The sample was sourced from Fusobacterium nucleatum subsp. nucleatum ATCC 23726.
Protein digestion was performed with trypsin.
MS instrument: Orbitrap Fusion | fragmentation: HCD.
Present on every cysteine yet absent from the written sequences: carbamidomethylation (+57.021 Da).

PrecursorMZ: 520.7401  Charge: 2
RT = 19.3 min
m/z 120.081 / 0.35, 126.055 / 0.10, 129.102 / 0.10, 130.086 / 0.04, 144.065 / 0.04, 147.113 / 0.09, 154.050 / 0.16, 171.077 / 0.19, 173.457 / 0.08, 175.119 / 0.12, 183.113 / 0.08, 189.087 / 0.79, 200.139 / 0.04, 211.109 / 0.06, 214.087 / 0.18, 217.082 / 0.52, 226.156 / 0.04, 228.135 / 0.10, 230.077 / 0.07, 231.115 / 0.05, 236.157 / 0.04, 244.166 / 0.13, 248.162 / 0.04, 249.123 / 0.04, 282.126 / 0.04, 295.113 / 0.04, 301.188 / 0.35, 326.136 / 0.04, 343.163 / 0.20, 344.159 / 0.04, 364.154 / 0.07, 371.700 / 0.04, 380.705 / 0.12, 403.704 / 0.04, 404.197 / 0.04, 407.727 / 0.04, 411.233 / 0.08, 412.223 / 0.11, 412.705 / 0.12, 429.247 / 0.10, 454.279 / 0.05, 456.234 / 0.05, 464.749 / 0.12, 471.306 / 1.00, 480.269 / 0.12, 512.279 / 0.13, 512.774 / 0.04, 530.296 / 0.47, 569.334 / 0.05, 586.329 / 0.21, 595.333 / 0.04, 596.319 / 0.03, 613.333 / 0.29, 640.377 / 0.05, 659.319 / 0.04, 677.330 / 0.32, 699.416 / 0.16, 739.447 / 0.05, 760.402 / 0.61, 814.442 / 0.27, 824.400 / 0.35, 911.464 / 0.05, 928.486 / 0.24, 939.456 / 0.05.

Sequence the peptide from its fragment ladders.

Precursor m/z 520.7401, charge 2+, neutral mass 1039.466 Da.

The y ladder begins at 19.018 (water plus a proton) and is read from the C-terminus:
y1 147.113: +128.095 = K
y2 244.166: +97.053 = P
y3 301.188: +57.022 = G
y4 429.247: +128.059 = Q
y5 530.296: +101.049 = T
y6 677.330: +147.034 = M(+15.99)
y7 824.400: +147.070 = F
Remainder from the last y ion to MH+: 216.07 = a gap (could be D + T, or E + S, in either order)

Here is the b series, read from the N-terminus and starting from a proton (1.007):
b2 217.082: +216.075 = a gap (could be D + T, or E + S, in either order)
b3 364.154: +147.072 = F

Sequence with mass gaps: {216.075}FM(ox)TQGPK.

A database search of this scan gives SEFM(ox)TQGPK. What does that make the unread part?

SE accounts for the 216.075 gap (calc. 216.075).
Whole peptide: calculated 1039.464 Da, measured 1039.466.

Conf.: firm
Assigned peaks: 120.081 is immonium F; 129.102 is y1-H2O; 130.086 is y1-NH3; 147.113 is y1; 189.087 is a2; 217.082 is b2; 226.156 is y2-H2O; 244.166 is y2; 295.113 is internal FM(ox); 301.188 is y3; 364.154 is b3; 380.705 is y7-CH4SO²⁺; 412.223 is y4-NH3; 412.705 is y7²⁺; 429.247 is y4; 512.279 is y5-H2O; 530.296 is y5; 613.333 is y6-CH4SO; 659.319 is y6-H2O; 677.330 is y6; 760.402 is y7-CH4SO; 824.400 is y7
Probable second peptide in the scan: INDLDPAKR (2+), giving 175.119 is y1; 228.135 is b2; 343.163 is b3; 471.306 is y4; 586.329 is y5; 699.416 is y6; 814.442 is y7; 928.486 is y8